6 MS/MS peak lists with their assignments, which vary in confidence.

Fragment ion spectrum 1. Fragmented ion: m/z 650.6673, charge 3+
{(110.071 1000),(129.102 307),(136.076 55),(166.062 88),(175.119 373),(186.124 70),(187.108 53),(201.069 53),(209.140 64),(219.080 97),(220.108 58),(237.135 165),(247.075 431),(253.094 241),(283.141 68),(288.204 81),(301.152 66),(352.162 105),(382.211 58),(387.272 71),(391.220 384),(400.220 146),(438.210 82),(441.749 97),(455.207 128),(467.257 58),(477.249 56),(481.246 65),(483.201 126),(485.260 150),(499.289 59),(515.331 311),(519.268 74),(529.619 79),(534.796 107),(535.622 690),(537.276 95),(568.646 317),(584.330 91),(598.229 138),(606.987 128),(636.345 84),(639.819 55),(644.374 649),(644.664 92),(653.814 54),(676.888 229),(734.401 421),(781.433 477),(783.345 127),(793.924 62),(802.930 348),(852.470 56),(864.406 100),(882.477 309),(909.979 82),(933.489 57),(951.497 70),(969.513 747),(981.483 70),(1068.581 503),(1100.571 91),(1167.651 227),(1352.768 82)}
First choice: MDVHDGKVVSTHEQVLR
Match confidence: 0.99
Other possibilities: none
Identified fragments:
{(110.071 1000) <immonium H>,(129.102 307) <?>,(136.076 55) <?>,(166.062 88) <?>,(175.119 373) <y1+>,(186.124 70) <internal GK>,(187.108 53) <internal VS>,(201.069 53) <?>,(209.140 64) <internal VH-CO>,(219.080 97) <a2+>,(220.108 58) <?>,(237.135 165) <internal VH>,(247.075 431) <b2+>,(253.094 241) <internal HD>,(283.141 68) <?>,(288.204 81) <y2+>,(301.152 66) <internal DGK>,(352.162 105) <internal DVH>,(382.211 58) <y6-H2O++>,(387.272 71) <y3+>,(391.220 384) <y6++>,(400.220 146) <internal DGKV>,(438.210 82) <internal HDGK>,(441.749 97) <?>,(455.207 128) <a4+>,(467.257 58) <?>,(477.249 56) <?>,(481.246 65) <?>,(483.201 126) <b4+>,(485.260 150) <y8++>,(499.289 59) <?>,(515.331 311) <y4+>,(519.268 74) <?>,(529.619 79) <?>,(534.796 107) <y9++>,(535.622 690) <y14+++>,(537.276 95) <?>,(568.646 317) <y15+++>,(584.330 91) <y10++>,(598.229 138) <b5+>,(606.987 128) <y16+++>,(636.345 84) <?>,(639.819 55) <?>,(644.374 649) <y5+>,(644.664 92) <prec-H2O+++>,(653.814 54) <b12++>,(676.888 229) <y12++>,(734.401 421) <y13++>,(781.433 477) <y6+>,(783.345 127) <b7+>,(793.924 62) <y14-H2O++>,(802.930 348) <y14++>,(852.470 56) <y15++>,(864.406 100) <b8-H2O+>,(882.477 309) <y7+>,(909.979 82) <y16++>,(933.489 57) <?>,(951.497 70) <y8-H2O+>,(969.513 747) <y8+>,(981.483 70) <b9+>,(1068.581 503) <y9+>,(1100.571 91) <?>,(1167.651 227) <y10+>,(1352.768 82) <y12+>}

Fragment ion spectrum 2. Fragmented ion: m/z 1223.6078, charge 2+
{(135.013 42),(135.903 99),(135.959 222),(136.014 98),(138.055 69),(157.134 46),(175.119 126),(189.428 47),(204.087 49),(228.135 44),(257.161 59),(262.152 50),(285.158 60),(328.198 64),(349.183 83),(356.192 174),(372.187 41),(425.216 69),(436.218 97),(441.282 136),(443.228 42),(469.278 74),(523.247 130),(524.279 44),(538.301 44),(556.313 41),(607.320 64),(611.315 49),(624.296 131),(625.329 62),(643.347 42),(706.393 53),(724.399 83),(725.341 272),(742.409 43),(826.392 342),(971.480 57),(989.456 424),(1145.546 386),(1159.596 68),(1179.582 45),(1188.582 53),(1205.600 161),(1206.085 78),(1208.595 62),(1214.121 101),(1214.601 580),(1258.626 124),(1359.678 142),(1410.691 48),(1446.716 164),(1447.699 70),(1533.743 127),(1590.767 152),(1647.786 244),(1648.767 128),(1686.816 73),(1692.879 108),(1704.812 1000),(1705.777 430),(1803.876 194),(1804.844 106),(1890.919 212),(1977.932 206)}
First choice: AIGGGLSSVGGGSSTIK(+27.99)YTTTSSSSR
Match confidence: 0.90
Other possibilities: none
Identified fragments:
{(135.013 42) <?>,(135.903 99) <?>,(135.959 222) <?>,(136.014 98) <?>,(138.055 69) <?>,(157.134 46) <a2+>,(175.119 126) <y1+>,(189.428 47) <?>,(204.087 49) <?>,(228.135 44) <internal IGG>,(257.161 59) <?>,(262.152 50) <y2+>,(285.158 60) <internal IGGG>,(328.198 64) <a5+>,(349.183 83) <y3+>,(356.192 174) <b5+>,(372.187 41) <?>,(425.216 69) <?>,(436.218 97) <y4+>,(441.282 136) <a6+>,(443.228 42) <?>,(469.278 74) <b6+>,(523.247 130) <y5+>,(524.279 44) <?>,(538.301 44) <b7-H2O+>,(556.313 41) <b7+>,(607.320 64) <?>,(611.315 49) <?>,(624.296 131) <y6+>,(625.329 62) <b8-H2O+>,(643.347 42) <b8+>,(706.393 53) <?>,(724.399 83) <b9-H2O+>,(725.341 272) <y7+>,(742.409 43) <b9+>,(826.392 342) <y8+>,(971.480 57) <?>,(989.456 424) <y9+>,(1145.546 386) <y10+>,(1159.596 68) <?>,(1179.582 45) <y25-NH3++>,(1188.582 53) <b15+>,(1205.600 161) <?>,(1206.085 78) <?>,(1208.595 62) <?>,(1214.121 101) <?>,(1214.601 580) <prec-H2O++>,(1258.626 124) <y11+>,(1359.678 142) <y12+>,(1410.691 48) <?>,(1446.716 164) <y13+>,(1447.699 70) <?>,(1533.743 127) <y14+>,(1590.767 152) <y15+>,(1647.786 244) <y16+>,(1648.767 128) <?>,(1686.816 73) <y17-H2O+>,(1692.879 108) <?>,(1704.812 1000) <y17+>,(1705.777 430) <?>,(1803.876 194) <y18+>,(1804.844 106) <?>,(1890.919 212) <y19+>,(1977.932 206) <y20+>}

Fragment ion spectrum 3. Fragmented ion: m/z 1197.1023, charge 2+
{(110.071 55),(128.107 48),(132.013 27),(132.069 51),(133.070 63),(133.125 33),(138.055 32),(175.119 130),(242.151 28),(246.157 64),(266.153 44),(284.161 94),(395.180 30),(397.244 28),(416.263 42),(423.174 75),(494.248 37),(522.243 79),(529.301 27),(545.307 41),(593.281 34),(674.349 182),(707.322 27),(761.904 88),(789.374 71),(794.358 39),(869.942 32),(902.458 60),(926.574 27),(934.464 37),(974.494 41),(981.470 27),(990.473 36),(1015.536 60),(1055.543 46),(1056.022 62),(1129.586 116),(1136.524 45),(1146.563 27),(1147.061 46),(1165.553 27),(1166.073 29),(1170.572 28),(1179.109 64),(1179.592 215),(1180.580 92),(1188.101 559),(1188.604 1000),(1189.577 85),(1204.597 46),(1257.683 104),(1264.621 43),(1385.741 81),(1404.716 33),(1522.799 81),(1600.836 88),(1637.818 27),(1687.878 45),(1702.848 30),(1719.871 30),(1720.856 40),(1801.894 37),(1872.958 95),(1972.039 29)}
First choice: (+42.01)-LQLEETDHQKNLLDEELQR
Match confidence: 0.85
Other possibilities: none
Identified fragments:
{(110.071 55) <immonium H>,(128.107 48) <a1+>,(132.013 27) <?>,(132.069 51) <?>,(133.070 63) <?>,(133.125 33) <?>,(138.055 32) <?>,(175.119 130) <y1+>,(242.151 28) <internal QL>,(246.157 64) <?>,(266.153 44) <b2-H2O+>,(284.161 94) <b2+>,(395.180 30) <?>,(397.244 28) <b3+>,(416.263 42) <y3+>,(423.174 75) <?>,(494.248 37) <?>,(522.243 79) <?>,(529.301 27) <?>,(545.307 41) <y4+>,(593.281 34) <?>,(674.349 182) <y5+>,(707.322 27) <?>,(761.904 88) <y12++>,(789.374 71) <y6+>,(794.358 39) <?>,(869.942 32) <y14++>,(902.458 60) <y7+>,(926.574 27) <?>,(934.464 37) <y15++>,(974.494 41) <?>,(981.470 27) <?>,(990.473 36) <y16-NH3++>,(1015.536 60) <y8+>,(1055.543 46) <?>,(1056.022 62) <?>,(1129.586 116) <y9+>,(1136.524 45) <b9+>,(1146.563 27) <?>,(1147.061 46) <?>,(1165.553 27) <?>,(1166.073 29) <?>,(1170.572 28) <?>,(1179.109 64) <?>,(1179.592 215) <?>,(1180.580 92) <?>,(1188.101 559) <prec-H2O++>,(1188.604 1000) <prec-H2O++ isotope>,(1189.577 85) <?>,(1204.597 46) <?>,(1257.683 104) <y10+>,(1264.621 43) <b10+>,(1385.741 81) <y11+>,(1404.716 33) <?>,(1522.799 81) <y12+>,(1600.836 88) <?>,(1637.818 27) <y13+>,(1687.878 45) <?>,(1702.848 30) <?>,(1719.871 30) <b14+>,(1720.856 40) <y14-H2O+>,(1801.894 37) <?>,(1872.958 95) <?>,(1972.039 29) <?>}

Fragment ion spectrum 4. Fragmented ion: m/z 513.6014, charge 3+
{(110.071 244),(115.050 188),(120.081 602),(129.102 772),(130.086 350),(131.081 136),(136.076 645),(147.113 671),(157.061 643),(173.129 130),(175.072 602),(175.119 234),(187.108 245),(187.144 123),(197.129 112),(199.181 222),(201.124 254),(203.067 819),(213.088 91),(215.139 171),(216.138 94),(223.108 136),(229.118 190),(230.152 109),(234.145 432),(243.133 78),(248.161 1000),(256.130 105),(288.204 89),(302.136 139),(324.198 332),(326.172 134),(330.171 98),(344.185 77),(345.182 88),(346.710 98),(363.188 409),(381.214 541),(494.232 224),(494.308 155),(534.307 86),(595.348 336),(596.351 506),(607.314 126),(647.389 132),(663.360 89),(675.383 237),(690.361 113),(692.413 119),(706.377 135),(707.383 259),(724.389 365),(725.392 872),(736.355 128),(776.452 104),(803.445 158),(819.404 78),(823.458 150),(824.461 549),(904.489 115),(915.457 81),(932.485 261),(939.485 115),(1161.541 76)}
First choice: LLREYQELMN(+0.98)TK
Match confidence: 0.99
Other possibilities: none
Identified fragments:
{(110.071 244) <?>,(115.050 188) <?>,(120.081 602) <?>,(129.102 772) <y1-H2O+>,(130.086 350) <y1-NH3+>,(131.081 136) <?>,(136.076 645) <immonium Y>,(147.113 671) <y1+>,(157.061 643) <?>,(173.129 130) <?>,(175.072 602) <?>,(175.119 234) <?>,(187.108 245) <?>,(187.144 123) <?>,(197.129 112) <?>,(199.181 222) <a2+>,(201.124 254) <?>,(203.067 819) <?>,(213.088 91) <?>,(215.139 171) <?>,(216.138 94) <?>,(223.108 136) <?>,(229.118 190) <?>,(230.152 109) <y2-H2O+>,(234.145 432) <?>,(243.133 78) <?>,(248.161 1000) <y2+>,(256.130 105) <?>,(288.204 89) <?>,(302.136 139) <?>,(324.198 332) <?>,(326.172 134) <?>,(330.171 98) <?>,(344.185 77) <?>,(345.182 88) <?>,(346.710 98) <?>,(363.188 409) <y3+>,(381.214 541) <?>,(494.232 224) <y4+>,(494.308 155) <b4-H2O+>,(534.307 86) <?>,(595.348 336) <?>,(596.351 506) <?>,(607.314 126) <y5+>,(647.389 132) <a5+>,(663.360 89) <?>,(675.383 237) <b5+>,(690.361 113) <?>,(692.413 119) <?>,(706.377 135) <?>,(707.383 259) <?>,(724.389 365) <?>,(725.392 872) <?>,(736.355 128) <y6+>,(776.452 104) <?>,(803.445 158) <b6+>,(819.404 78) <?>,(823.458 150) <?>,(824.461 549) <?>,(904.489 115) <a7+>,(915.457 81) <b7-NH3+>,(932.485 261) <b7+>,(939.485 115) <?>,(1161.541 76) <?>}

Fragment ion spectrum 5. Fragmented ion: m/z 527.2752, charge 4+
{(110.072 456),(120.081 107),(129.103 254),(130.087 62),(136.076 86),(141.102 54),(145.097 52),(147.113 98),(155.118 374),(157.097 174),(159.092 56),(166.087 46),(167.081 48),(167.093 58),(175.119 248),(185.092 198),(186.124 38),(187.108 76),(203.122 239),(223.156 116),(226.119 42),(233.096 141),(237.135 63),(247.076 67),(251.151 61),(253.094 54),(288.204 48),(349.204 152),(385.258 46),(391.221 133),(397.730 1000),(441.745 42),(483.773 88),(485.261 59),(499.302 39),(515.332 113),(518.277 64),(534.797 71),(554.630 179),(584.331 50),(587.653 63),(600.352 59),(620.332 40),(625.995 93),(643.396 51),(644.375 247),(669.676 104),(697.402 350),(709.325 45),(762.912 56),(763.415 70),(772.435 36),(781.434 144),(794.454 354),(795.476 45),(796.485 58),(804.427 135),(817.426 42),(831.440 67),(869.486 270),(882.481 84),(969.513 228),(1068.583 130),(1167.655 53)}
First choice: VMDVHDGK(+57.02)VVSTHEQVLR
Match confidence: 0.70
Other possibilities: none
Identified fragments:
{(110.072 456) <immonium H>,(120.081 107) <?>,(129.103 254) <?>,(130.087 62) <?>,(136.076 86) <?>,(141.102 54) <?>,(145.097 52) <?>,(147.113 98) <?>,(155.118 374) <?>,(157.097 174) <?>,(159.092 56) <?>,(166.087 46) <?>,(167.081 48) <?>,(167.093 58) <?>,(175.119 248) <y1+>,(185.092 198) <?>,(186.124 38) <?>,(187.108 76) <?>,(203.122 239) <a2+>,(223.156 116) <?>,(226.119 42) <?>,(233.096 141) <?>,(237.135 63) <?>,(247.076 67) <?>,(251.151 61) <?>,(253.094 54) <?>,(288.204 48) <y2+>,(349.204 152) <?>,(385.258 46) <?>,(391.221 133) <y6++>,(397.730 1000) <?>,(441.745 42) <y7++>,(483.773 88) <?>,(485.261 59) <y8++>,(499.302 39) <?>,(515.332 113) <y4+>,(518.277 64) <?>,(534.797 71) <y9++>,(554.630 179) <y14+++>,(584.331 50) <y10++>,(587.653 63) <y15+++>,(600.352 59) <?>,(620.332 40) <?>,(625.995 93) <y16+++>,(643.396 51) <?>,(644.375 247) <y5+>,(669.676 104) <y17+++>,(697.402 350) <?>,(709.325 45) <?>,(762.912 56) <y13++>,(763.415 70) <y13++ isotope>,(772.435 36) <?>,(781.434 144) <y6+>,(794.454 354) <?>,(795.476 45) <?>,(796.485 58) <?>,(804.427 135) <?>,(817.426 42) <?>,(831.440 67) <y14++>,(869.486 270) <?>,(882.481 84) <y7+>,(969.513 228) <y8+>,(1068.583 130) <y9+>,(1167.655 53) <y10+>}

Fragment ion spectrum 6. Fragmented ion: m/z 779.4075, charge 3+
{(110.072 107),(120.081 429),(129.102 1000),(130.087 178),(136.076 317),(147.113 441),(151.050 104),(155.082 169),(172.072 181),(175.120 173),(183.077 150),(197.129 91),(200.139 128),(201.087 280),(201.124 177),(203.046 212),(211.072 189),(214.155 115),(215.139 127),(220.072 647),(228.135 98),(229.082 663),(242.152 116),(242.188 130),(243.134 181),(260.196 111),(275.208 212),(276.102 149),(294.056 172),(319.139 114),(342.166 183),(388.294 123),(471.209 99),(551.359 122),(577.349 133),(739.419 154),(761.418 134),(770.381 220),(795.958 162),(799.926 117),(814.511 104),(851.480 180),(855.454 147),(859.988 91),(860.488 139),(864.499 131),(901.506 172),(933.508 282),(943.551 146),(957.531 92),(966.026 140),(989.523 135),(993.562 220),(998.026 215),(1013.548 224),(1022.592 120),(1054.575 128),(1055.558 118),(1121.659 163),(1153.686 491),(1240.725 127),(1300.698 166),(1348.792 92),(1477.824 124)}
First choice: (+42.01)-ADLEM(+15.99)QIENLKEELAYLKK
Match confidence: 0.80
Other possibilities: none
Identified fragments:
{(110.072 107) <?>,(120.081 429) <?>,(129.102 1000) <y1-H2O+>,(130.087 178) <y1-NH3+>,(136.076 317) <immonium Y>,(147.113 441) <y1+>,(151.050 104) <?>,(155.082 169) <?>,(172.072 181) <?>,(175.120 173) <?>,(183.077 150) <?>,(197.129 91) <?>,(200.139 128) <?>,(201.087 280) <a2+>,(201.124 177) <?>,(203.046 212) <?>,(211.072 189) <b2-H2O+>,(214.155 115) <?>,(215.139 127) <?>,(220.072 647) <?>,(228.135 98) <?>,(229.082 663) <b2+>,(242.152 116) <?>,(242.188 130) <?>,(243.134 181) <?>,(260.196 111) <?>,(275.208 212) <y2+>,(276.102 149) <?>,(294.056 172) <?>,(319.139 114) <?>,(342.166 183) <b3+>,(388.294 123) <y3+>,(471.209 99) <b4+>,(551.359 122) <y4+>,(577.349 133) <?>,(739.419 154) <y12++>,(761.418 134) <?>,(770.381 220) <?>,(795.958 162) <y13++>,(799.926 117) <?>,(814.511 104) <?>,(851.480 180) <y14-NH3++>,(855.454 147) <?>,(859.988 91) <y14++>,(860.488 139) <y14++ isotope>,(864.499 131) <?>,(901.506 172) <y15-CH4SO++>,(933.508 282) <y15++>,(943.551 146) <?>,(957.531 92) <?>,(966.026 140) <y16-CH4SO++>,(989.523 135) <y16-NH3++>,(993.562 220) <y8+>,(998.026 215) <y16++>,(1013.548 224) <?>,(1022.592 120) <?>,(1054.575 128) <y17++>,(1055.558 118) <?>,(1121.659 163) <y9+>,(1153.686 491) <?>,(1240.725 127) <?>,(1300.698 166) <?>,(1348.792 92) <y11+>,(1477.824 124) <y12+>}

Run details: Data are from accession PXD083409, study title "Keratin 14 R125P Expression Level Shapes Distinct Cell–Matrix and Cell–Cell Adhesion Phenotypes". The sample was prepared from Homo sapiens. The study asks how the expression level of the dominant keratin 14 R125P mutation, which causes epidermolysis bullosa simplex, reshapes the adhesome and matrisome. Integrin adhesion complexes were isolated from isogenic human keratinocyte lines expressing defined ratios of wild-type and mutant K14 and quantified by label-free spectral-count proteomics. Recorded for this sample: material: integrin adhesion complexes from keratinocytes; time: 72 h culture; extract: DTBP-crosslinked integrin adhesion complex isolation, in-gel trypsin digestion. For digestion, trypsin was used. The spectra were recorded on Q Exactive HF.